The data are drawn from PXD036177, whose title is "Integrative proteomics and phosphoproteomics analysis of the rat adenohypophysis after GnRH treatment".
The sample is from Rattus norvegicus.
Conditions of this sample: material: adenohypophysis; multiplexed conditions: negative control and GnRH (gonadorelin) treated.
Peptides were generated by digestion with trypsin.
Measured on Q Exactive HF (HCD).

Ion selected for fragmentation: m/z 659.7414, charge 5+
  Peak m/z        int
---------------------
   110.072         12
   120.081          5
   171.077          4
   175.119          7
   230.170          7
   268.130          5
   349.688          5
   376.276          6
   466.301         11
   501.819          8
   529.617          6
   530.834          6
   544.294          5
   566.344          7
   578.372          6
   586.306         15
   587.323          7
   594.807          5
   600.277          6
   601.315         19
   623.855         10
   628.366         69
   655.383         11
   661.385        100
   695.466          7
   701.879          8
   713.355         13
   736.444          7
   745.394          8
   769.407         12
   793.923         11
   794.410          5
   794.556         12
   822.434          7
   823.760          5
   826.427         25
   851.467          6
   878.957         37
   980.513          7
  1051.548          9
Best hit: (tmt)-GEQGPAGPP(ox)GFQGLP(ox)GPSGTAGEVGK(tmt)P(ox)GER
Conf.: speculative, 35%
Alternatives: something else, fair, 65%
Observed mass: 3293.671 Da
Peak assignments: Imm-F at 120.08; y1 at 175.12; cleaved tag at 230.17; int(GPP(ox)) at 268.13; y14+++ at 529.62; b3 at 544.29; y16+++ at 586.31; y9++ at 587.32; int(PP(ox)GFQG) at 600.28; b4 at 601.32; y12++ at 701.88; y13++ at 745.39; b6 at 769.41; y14++ at 793.92; y15++ at 822.43; y23+++ at 823.76; b7 at 826.43; y16++ at 878.96